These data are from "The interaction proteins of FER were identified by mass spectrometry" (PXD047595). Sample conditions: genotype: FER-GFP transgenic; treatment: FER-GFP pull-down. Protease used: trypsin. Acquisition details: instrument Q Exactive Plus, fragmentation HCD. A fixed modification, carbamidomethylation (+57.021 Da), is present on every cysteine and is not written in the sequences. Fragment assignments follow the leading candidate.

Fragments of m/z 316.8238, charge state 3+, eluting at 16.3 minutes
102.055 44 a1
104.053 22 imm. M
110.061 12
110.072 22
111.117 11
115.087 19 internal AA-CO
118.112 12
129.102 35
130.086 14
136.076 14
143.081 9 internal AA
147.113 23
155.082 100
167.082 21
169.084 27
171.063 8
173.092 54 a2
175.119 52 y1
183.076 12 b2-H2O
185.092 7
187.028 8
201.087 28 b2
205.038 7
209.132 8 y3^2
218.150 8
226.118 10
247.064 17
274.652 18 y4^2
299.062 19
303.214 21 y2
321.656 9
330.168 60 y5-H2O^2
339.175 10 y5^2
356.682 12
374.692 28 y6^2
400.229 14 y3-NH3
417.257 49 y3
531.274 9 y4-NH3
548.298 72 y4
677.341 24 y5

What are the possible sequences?
EAAEMNKR [secure]

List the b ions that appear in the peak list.
b2.